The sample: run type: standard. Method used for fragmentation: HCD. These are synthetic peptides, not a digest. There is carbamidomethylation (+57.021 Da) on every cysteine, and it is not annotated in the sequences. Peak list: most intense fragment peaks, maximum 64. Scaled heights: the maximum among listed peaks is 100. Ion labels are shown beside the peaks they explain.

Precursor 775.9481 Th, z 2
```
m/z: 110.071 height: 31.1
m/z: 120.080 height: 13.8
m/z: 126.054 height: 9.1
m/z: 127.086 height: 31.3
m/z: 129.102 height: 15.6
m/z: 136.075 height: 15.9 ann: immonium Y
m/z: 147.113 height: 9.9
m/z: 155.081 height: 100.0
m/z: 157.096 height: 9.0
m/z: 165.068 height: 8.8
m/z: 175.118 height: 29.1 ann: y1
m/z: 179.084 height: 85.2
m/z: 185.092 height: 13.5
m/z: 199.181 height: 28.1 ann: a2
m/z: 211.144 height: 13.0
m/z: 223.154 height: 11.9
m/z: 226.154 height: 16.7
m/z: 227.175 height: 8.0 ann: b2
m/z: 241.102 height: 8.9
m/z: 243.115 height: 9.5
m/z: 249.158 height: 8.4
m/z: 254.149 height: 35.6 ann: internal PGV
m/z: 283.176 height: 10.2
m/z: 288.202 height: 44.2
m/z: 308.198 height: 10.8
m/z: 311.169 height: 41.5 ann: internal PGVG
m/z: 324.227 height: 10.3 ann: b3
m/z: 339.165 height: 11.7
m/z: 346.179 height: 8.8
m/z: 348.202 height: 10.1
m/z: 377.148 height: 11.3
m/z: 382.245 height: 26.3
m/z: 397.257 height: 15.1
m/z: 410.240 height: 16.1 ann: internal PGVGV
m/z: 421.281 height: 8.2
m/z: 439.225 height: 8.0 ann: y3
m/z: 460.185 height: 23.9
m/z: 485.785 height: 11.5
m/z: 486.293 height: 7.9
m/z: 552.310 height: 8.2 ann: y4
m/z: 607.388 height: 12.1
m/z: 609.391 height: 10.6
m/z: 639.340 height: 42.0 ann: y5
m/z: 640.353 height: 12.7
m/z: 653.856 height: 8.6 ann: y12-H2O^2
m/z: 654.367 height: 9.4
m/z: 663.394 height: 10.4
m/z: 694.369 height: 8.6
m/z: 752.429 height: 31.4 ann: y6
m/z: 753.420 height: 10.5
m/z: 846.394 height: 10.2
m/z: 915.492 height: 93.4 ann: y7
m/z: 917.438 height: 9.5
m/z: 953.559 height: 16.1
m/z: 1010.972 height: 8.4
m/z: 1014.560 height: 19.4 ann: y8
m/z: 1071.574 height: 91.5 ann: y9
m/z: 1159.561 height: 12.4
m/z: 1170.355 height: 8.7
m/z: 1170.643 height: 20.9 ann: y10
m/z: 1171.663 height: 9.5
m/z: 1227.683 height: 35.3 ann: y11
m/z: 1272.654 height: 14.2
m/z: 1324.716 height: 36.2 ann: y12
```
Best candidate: LLPGVGVYLSLYTR [0.99]
Modifications: none; Calculated monoisotopic mass: 1549.8868 Da; Precursor error: -3.3 ppm; Intensity explained: 43%; Cleavages seen: 11 of 13; Precursor neutral mass: 1549.882 Da